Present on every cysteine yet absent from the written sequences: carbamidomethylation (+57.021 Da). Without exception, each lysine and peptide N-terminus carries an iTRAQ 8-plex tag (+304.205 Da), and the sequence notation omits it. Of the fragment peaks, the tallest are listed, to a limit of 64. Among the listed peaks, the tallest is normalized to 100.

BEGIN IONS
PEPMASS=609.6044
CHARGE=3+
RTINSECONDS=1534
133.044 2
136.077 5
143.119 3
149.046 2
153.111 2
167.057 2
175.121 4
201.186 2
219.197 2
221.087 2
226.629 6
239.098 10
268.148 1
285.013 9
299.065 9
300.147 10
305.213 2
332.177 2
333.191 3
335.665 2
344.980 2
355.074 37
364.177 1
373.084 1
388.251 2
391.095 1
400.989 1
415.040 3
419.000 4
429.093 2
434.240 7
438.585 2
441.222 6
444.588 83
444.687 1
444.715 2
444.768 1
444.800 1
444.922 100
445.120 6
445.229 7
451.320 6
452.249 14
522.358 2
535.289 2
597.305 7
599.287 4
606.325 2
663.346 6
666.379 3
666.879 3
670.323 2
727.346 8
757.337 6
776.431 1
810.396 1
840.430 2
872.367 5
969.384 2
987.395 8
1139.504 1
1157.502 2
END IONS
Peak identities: 175.121 -> y1 +R | 333.191 -> y3 +SA | 434.240 -> y4 +T | 597.305 -> y5 +Y | 757.337 -> y6 +C | 872.367 -> y7 +D | 987.395 -> y8 +D | 1157.502 -> y10 +GI | 452.249 -> b1 +M[Oxidation] | 599.287 -> b2 +M[Oxidation] | 670.323 -> b3 +A | 727.346 -> b4 +G | 840.430 -> b5 +I | 969.384 -> y8-H2O | 535.289 -> b2-CH4SO | 606.325 -> b3-CH4SO | 663.346 -> b4-CH4SO | 776.431 -> b5-CH4SO | 133.044 -> imm. C(cam) | 136.077 -> imm. Y | 305.213 -> whole tag
Proposed peptides:
1) M[Oxidation]M[Oxidation]AGIDDCYTSAR (0.99)
Modifications: oxidation on M1 and oxidation on M2
Formula: C66[13C]7H119N20[15N]O27S3
Calculated monoisotopic mass: 1825.7952 Da
Intensity explained: 21%
Bonds covered: 11 of 12
Precursor neutral mass: 1825.791 Da
Order not shown by the fragments: S11-A12

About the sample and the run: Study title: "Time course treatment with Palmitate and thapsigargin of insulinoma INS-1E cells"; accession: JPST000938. The material is from Rattus rattus. Protein cleavage by trypsin. Run on LTQ Orbitrap Velos, fragmented with HCD.